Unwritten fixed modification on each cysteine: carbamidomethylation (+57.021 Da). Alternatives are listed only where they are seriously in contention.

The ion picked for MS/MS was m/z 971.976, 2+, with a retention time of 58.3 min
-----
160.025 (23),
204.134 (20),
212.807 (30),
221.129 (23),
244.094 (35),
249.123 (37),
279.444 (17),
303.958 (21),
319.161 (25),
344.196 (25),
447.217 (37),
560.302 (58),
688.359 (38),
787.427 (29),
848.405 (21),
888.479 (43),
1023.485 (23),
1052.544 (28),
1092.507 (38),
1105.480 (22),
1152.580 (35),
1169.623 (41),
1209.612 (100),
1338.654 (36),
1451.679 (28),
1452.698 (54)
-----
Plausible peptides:
1. FTIENEGTYTVQIQDGK (prob. 99%)
Mods: none
Chemical formula: C85H131N21O31
Share of listed intensity explained: 67%
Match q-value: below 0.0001
Protein match: Myomesin 2 (Myom2, Q14BI5)
Measured neutral mass: 1941.937 Da
Order not shown by the fragments: F1-T2, I3-E4, T8-Y9, G16-K17
Peaks accounted for:
-----
160.025 (23) none,
204.134 (20) y2,
212.807 (30) none,
221.129 (23) a2,
244.094 (35) int EN,
249.123 (37) b2,
279.444 (17) none,
303.958 (21) none,
319.161 (25) y3,
344.196 (25) b3-H2O,
447.217 (37) y4,
560.302 (58) y5,
688.359 (38) y6,
787.427 (29) y7,
848.405 (21) none,
888.479 (43) y8,
1023.485 (23) none,
1052.544 (28) none,
1092.507 (38) none,
1105.480 (22) none,
1152.580 (35) y10,
1169.623 (41) none,
1209.612 (100) y11,
1338.654 (36) y12,
1451.679 (28) none,
1452.698 (54) y13
-----

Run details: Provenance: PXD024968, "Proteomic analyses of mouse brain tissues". The sample comes from Mus musculus. Protein digestion was performed with trypsin. Instrument and fragmentation method: Q Exactive HF, HCD.